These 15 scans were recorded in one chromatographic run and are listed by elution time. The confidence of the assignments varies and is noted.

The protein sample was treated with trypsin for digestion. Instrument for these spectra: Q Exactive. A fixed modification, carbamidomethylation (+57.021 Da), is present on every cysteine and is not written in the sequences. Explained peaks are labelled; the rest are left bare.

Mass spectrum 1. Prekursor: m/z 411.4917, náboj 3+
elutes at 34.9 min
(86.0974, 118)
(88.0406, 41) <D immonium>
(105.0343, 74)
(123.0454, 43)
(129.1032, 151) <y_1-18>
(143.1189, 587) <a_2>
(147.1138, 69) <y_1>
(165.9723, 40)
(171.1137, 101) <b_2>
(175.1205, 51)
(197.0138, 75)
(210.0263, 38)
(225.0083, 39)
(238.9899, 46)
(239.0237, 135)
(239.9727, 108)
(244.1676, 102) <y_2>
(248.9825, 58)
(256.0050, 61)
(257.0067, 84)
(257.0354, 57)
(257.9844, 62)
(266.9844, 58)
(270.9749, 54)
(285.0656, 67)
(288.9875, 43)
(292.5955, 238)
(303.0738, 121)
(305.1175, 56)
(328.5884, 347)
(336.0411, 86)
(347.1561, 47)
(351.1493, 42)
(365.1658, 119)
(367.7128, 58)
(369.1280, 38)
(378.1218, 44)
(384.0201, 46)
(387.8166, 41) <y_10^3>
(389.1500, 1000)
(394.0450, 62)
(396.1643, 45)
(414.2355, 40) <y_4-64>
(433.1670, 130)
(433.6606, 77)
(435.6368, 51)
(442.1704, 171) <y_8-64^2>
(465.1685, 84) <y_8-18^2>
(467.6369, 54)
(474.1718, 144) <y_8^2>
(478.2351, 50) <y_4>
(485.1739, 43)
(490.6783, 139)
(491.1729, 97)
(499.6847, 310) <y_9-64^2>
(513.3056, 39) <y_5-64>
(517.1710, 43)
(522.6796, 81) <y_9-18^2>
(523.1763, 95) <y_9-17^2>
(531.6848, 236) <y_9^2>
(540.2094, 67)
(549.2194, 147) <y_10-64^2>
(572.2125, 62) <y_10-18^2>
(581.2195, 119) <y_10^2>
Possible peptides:
#1 AVDCGDVSM(+15.99)PK plus a calcium ion in place of two protons (+37.947 Da), site not determined (probable)

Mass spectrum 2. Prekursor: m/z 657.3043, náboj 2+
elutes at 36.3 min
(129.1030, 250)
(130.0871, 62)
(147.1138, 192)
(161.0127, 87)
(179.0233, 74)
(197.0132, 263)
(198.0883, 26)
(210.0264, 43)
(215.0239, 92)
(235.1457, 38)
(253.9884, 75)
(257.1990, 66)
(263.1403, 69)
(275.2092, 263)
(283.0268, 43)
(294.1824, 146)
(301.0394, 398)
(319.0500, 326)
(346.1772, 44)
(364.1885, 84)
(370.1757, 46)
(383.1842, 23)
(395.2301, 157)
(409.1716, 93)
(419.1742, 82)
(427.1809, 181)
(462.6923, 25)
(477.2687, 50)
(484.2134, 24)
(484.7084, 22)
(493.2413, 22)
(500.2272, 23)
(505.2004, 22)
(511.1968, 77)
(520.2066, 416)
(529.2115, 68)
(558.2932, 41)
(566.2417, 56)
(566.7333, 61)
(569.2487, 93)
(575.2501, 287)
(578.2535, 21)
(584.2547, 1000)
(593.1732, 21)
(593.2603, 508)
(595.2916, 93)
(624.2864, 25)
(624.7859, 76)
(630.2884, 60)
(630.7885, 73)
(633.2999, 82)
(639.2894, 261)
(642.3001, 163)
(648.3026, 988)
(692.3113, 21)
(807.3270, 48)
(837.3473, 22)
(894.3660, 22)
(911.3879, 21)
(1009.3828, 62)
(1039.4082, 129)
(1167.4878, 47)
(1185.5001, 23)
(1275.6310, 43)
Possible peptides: no confident match

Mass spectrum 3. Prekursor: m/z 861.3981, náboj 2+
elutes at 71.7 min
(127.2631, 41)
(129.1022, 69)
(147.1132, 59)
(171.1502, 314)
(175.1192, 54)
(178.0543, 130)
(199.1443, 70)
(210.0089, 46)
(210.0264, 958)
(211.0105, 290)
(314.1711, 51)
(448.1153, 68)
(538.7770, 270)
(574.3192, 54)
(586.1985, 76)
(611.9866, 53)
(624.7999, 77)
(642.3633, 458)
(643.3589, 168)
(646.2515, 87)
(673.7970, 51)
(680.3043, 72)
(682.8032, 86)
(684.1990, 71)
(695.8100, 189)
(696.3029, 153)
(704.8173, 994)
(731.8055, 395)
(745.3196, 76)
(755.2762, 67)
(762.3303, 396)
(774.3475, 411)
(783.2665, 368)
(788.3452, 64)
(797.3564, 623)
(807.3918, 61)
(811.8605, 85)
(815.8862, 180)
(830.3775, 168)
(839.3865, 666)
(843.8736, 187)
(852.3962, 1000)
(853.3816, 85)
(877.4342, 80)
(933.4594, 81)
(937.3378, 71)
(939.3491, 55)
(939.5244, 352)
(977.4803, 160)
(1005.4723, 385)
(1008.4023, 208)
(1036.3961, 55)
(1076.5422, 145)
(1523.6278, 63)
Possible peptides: no reliable match

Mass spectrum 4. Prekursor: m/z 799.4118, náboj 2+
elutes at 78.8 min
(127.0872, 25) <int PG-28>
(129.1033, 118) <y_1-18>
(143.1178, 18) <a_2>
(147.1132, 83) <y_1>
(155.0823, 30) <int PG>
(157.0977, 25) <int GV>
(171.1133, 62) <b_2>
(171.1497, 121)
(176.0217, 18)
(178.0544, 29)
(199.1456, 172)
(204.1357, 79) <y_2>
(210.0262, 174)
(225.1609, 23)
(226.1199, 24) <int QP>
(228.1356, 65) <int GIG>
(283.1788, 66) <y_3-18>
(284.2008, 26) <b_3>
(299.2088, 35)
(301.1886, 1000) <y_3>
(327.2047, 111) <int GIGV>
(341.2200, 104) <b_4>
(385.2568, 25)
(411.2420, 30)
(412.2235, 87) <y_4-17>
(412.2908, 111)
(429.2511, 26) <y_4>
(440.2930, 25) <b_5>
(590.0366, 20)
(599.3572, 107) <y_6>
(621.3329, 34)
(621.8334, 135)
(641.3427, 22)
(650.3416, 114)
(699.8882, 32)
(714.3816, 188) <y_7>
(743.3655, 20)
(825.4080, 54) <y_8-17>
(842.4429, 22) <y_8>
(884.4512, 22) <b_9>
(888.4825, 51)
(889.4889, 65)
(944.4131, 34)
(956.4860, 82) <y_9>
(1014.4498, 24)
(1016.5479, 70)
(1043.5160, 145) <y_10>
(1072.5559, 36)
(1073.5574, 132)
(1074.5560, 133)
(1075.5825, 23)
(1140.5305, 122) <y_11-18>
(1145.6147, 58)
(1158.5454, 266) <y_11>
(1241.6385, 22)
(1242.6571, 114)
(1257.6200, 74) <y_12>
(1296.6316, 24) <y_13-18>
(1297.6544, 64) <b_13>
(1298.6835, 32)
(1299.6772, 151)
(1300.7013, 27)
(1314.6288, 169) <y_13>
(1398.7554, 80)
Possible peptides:
#1 LGIGVDSNQN(+0.98)GLQPGK (secure)
Calculated mass: 1596.8107 Da
Bonds covered: 13 of 15

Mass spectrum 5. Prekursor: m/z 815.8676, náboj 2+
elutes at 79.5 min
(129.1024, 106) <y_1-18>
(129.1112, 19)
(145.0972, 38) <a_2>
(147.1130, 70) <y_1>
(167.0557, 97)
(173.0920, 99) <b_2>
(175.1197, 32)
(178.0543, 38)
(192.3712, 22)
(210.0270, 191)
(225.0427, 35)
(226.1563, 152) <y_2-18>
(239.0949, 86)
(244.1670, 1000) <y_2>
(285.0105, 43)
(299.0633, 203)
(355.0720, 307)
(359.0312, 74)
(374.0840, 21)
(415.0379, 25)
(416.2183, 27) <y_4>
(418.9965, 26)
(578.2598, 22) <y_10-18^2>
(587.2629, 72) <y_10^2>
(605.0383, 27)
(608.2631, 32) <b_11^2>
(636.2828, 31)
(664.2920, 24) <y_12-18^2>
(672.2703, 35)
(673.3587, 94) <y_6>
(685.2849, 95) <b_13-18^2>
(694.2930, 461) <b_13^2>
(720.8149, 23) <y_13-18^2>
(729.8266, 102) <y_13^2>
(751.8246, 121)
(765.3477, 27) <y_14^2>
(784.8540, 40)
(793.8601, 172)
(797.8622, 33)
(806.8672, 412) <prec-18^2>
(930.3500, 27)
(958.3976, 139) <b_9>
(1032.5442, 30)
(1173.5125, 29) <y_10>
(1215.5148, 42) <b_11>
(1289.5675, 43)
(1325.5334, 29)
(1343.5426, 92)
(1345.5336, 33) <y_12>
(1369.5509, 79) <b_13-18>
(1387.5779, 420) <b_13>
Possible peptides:
#1 TALGDISFDEKGDPK with a calcium ion in place of two protons (+37.947 Da) (unlocalised) (probable)

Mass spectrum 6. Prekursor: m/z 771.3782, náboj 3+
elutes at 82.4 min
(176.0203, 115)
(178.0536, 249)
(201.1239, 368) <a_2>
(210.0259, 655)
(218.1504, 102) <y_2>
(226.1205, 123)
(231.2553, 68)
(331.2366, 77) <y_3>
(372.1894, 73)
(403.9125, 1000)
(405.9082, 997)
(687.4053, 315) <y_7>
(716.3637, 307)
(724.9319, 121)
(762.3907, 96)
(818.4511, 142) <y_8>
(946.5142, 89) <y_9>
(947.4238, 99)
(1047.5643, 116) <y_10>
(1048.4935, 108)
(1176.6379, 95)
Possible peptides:
#1 DIM(+15.99)SEGKTEVGTTQMGDAIIAK picked at isotope +1 (probable)
Calculated mass: 2310.1083 Da
Bonds covered: 6 of 21

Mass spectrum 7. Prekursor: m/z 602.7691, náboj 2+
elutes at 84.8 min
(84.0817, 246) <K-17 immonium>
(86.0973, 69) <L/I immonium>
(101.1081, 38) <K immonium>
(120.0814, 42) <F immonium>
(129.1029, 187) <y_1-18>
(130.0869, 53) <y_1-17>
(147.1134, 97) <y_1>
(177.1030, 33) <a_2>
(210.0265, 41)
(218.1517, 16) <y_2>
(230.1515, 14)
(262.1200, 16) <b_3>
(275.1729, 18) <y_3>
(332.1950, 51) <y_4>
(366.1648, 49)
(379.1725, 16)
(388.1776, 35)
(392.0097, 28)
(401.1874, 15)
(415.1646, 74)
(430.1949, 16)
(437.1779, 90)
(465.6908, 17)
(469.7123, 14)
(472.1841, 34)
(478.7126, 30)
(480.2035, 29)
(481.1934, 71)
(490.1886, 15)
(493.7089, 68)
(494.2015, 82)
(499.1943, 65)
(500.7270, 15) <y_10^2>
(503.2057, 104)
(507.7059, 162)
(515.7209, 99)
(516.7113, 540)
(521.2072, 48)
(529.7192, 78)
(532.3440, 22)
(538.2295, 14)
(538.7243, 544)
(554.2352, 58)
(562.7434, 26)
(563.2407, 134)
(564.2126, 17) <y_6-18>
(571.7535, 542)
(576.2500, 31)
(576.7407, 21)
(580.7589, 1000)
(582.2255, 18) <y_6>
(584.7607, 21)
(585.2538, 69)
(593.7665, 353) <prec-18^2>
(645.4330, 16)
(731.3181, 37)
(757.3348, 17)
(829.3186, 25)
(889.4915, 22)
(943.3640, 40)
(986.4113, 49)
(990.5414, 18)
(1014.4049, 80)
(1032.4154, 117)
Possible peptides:
#1 GFGFITPDGGAK and a calcium ion in place of two protons (+37.947 Da), position not fixed by the fragments (uncertain)

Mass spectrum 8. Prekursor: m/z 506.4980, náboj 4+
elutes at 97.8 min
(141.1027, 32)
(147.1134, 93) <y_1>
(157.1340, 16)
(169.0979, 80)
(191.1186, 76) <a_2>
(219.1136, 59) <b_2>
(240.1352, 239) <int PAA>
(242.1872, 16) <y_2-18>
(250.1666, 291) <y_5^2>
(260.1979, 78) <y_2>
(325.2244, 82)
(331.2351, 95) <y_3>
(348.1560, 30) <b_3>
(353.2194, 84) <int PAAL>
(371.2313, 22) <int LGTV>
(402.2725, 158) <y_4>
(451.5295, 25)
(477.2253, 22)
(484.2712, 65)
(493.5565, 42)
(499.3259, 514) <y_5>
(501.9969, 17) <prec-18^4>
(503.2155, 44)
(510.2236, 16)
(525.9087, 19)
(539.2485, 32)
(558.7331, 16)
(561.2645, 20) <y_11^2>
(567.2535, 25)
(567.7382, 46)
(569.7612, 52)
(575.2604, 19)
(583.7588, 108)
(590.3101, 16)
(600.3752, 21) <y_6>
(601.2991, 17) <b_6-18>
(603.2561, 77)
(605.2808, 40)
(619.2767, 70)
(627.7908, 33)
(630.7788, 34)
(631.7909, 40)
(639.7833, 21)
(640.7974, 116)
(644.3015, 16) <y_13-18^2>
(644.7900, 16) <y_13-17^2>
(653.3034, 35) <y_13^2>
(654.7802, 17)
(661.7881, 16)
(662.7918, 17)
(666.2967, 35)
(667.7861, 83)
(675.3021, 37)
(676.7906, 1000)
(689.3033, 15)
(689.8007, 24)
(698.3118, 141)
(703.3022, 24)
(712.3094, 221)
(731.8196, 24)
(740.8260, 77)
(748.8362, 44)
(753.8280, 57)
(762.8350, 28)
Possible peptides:
#1 FAELGTVPSPEADATPAALK + a calcium ion in place of two protons (+37.947 Da) (site open) (probable)

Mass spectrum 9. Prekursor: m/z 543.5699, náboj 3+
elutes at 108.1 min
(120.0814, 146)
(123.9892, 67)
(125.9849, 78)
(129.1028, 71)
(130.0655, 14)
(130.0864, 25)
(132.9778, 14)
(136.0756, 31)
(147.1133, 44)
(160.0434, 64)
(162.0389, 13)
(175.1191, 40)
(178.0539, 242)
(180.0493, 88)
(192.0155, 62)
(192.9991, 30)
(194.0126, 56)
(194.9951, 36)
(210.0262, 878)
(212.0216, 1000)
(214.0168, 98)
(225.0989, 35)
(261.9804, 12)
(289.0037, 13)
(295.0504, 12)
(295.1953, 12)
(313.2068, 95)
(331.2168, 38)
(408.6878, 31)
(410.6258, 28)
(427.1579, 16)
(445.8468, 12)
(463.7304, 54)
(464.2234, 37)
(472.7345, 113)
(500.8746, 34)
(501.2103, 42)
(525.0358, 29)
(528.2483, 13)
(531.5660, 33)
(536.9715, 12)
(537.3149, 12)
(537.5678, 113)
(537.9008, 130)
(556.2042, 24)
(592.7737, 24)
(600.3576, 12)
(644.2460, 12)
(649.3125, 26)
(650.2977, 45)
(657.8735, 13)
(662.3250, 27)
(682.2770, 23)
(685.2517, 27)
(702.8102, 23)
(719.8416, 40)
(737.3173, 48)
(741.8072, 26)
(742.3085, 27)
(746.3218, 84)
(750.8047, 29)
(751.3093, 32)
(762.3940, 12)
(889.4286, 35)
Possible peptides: no confident match

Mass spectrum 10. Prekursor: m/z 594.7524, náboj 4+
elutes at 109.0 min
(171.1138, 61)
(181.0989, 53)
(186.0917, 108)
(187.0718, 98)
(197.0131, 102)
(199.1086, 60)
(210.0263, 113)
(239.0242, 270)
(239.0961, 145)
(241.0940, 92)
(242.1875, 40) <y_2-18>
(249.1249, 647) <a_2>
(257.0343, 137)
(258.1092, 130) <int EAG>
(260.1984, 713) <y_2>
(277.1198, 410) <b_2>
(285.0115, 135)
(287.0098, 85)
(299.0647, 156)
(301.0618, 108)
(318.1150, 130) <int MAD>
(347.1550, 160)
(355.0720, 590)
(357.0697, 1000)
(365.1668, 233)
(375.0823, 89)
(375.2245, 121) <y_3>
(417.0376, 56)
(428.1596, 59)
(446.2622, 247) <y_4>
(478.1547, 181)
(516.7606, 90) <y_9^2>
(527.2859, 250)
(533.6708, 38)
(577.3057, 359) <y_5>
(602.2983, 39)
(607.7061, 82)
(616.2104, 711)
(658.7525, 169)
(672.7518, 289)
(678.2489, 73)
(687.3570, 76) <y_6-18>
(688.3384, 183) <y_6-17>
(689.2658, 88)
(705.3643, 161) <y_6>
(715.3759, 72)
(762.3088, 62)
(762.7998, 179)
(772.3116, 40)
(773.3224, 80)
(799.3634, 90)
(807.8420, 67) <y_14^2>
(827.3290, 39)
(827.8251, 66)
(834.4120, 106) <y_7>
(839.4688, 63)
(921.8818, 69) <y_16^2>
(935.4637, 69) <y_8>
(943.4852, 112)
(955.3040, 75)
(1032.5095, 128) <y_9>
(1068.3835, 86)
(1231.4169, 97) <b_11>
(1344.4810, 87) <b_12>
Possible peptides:
#1 FEAGELDSNDDIPTEQMADLK plus a calcium ion in place of two protons (+37.947 Da), site not determined (probable)

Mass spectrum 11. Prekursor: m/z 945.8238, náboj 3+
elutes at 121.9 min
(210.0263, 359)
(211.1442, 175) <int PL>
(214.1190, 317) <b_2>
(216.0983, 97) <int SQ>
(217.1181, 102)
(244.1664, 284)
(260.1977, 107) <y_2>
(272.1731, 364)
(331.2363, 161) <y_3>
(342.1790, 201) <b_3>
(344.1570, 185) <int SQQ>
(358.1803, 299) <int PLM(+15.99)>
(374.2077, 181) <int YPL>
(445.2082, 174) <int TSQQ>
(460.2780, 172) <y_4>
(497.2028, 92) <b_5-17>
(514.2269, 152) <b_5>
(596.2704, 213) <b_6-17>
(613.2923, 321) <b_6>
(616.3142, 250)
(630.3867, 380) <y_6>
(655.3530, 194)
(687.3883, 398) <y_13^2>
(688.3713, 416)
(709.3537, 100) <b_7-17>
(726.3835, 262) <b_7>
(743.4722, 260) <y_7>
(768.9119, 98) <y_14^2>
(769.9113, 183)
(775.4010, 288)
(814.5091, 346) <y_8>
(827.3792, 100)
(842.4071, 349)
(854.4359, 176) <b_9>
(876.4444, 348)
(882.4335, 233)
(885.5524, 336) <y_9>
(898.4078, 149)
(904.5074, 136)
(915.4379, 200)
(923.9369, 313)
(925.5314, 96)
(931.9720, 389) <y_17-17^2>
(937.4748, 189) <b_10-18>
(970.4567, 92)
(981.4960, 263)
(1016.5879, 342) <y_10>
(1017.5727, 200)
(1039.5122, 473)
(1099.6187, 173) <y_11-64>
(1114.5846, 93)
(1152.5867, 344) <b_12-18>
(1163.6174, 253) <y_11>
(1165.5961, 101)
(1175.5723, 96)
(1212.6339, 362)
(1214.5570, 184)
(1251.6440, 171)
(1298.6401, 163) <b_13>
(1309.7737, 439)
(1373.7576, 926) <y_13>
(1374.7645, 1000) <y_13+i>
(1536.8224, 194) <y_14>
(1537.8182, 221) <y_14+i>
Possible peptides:
#1 NVQDGVIGATSQQYPLM(+15.99)MAALGIEAIK picked at isotope +1 (probable)
Calculated mass: 2833.4354 Da
Bonds covered: 17 of 26

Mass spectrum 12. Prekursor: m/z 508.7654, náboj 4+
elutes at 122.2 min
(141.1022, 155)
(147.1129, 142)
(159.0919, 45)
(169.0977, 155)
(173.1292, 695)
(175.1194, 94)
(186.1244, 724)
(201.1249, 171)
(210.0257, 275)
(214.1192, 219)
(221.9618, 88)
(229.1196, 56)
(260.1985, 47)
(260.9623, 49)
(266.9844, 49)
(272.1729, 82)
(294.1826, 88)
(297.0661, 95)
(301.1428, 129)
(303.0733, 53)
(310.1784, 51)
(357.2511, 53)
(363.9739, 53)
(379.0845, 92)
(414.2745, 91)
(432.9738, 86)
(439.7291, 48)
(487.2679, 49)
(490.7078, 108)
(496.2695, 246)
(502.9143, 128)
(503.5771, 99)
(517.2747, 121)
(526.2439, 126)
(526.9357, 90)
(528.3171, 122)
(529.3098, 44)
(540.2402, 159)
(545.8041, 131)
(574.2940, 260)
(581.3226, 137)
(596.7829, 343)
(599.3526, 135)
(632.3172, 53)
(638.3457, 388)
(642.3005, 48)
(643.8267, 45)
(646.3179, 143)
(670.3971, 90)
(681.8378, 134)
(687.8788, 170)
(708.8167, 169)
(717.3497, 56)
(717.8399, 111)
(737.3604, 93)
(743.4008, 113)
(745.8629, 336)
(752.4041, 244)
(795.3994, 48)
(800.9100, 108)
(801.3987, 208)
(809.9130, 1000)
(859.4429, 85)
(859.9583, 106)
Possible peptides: no confident match

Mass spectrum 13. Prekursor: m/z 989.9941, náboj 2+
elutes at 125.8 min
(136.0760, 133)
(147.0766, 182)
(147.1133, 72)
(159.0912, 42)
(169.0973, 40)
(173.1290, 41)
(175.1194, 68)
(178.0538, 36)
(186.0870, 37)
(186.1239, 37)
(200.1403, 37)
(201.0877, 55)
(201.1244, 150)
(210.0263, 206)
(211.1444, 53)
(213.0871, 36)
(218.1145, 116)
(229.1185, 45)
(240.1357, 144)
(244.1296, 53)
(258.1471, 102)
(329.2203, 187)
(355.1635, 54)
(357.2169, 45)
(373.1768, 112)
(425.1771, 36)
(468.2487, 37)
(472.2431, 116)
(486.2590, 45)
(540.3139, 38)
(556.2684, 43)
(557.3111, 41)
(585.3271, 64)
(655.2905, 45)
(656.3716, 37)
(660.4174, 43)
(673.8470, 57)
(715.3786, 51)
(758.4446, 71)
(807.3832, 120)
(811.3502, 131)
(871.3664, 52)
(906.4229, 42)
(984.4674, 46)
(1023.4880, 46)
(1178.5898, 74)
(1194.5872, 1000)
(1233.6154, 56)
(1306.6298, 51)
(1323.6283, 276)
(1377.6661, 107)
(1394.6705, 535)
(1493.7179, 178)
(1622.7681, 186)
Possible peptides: no peptide assigned

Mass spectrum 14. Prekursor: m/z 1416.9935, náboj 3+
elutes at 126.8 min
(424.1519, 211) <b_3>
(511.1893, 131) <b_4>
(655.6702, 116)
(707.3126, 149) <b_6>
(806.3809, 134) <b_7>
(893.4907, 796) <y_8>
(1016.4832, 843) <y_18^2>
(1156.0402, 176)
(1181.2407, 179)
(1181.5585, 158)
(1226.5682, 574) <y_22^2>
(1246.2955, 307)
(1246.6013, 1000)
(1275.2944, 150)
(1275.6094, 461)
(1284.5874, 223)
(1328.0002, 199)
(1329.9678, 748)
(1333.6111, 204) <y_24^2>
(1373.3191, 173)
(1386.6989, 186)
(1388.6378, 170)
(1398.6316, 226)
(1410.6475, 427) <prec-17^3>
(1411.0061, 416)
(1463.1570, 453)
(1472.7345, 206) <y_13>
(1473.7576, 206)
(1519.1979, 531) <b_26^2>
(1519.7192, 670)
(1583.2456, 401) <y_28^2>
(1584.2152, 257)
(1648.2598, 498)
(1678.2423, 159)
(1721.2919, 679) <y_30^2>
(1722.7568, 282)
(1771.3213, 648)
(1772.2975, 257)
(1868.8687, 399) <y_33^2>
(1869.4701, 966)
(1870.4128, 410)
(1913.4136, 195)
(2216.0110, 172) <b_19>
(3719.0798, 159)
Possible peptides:
#1 MEYSPVVFEKLEEVDAAYDAGRCDVYTTDQSGLYGIR picked at isotope +2 (probable)
Calculated mass: 4245.9511 Da
Bonds covered: 11 of 36

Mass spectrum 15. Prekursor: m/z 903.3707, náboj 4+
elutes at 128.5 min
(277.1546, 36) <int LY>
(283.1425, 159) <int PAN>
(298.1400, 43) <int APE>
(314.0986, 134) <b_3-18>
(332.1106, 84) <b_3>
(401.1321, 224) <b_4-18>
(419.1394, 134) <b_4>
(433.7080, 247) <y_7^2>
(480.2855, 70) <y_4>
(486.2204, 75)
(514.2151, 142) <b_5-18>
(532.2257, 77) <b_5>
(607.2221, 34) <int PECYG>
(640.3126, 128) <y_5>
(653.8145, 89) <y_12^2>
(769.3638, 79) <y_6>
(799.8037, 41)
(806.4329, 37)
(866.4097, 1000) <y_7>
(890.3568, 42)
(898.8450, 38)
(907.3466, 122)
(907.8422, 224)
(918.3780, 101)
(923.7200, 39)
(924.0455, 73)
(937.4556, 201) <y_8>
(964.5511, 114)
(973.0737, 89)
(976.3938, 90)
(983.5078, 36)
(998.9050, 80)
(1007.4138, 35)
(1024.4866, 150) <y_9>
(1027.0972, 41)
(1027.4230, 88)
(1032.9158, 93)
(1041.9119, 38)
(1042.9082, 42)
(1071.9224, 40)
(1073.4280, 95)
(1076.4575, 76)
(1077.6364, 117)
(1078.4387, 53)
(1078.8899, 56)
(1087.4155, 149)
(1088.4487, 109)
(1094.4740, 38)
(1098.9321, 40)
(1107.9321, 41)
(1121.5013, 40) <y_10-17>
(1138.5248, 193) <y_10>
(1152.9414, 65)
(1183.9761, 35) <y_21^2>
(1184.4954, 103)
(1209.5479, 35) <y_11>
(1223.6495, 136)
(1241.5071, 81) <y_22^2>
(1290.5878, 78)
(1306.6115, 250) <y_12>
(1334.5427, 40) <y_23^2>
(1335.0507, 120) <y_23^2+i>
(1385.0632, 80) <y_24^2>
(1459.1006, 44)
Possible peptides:
#1 DTDSLYFTWDTDSIDISCMPANSAPECYGLK plus a calcium ion in place of two protons (+37.947 Da), site not determined (probable)